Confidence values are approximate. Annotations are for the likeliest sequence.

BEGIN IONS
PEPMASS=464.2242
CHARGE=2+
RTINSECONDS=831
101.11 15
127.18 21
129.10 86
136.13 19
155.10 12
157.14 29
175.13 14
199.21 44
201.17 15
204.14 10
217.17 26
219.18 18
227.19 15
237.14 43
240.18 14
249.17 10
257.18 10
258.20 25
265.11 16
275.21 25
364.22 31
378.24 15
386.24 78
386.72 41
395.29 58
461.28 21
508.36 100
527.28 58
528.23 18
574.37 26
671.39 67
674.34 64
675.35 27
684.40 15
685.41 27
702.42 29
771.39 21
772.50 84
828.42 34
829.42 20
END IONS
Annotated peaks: y2 +GK at 204.14, y3 +C[Carbamidomethyl] at 364.22, y4 +Y at 527.28, y5 +F at 674.34, y6 +P at 771.39, y6 2+ at 386.24, y7 +G at 828.42, b2 +VG at 157.14, a2 at 129.10, Imm-Y at 136.13, y4 M+1 at 528.23, y5 M+1 at 675.35, y7 M+1 at 829.42
Proposed sequence: VGPFYC[Carbamidomethyl]GK, probability 0.99
Molecular formula: C43H62N10O11S | Monoisotopic mass: 926.4320 Da | Error: +2.0 ppm | Bond coverage: 6 of 7 | Organism: Nitrosopumilus maritimus | Precursor neutral mass: 926.434 Da | Residues whose order the peaks leave open: G7-K8

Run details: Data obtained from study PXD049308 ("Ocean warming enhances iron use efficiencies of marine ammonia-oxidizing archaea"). Origin (species): Nitrosopumilus maritimus SCM1. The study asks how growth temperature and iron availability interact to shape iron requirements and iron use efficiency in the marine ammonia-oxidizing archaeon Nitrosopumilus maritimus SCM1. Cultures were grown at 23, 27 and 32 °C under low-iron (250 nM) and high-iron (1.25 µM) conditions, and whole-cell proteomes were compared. Digested with trypsin. The measurements were made on Orbitrap Fusion. MS2 resolution: low (0.5 m/z tolerance).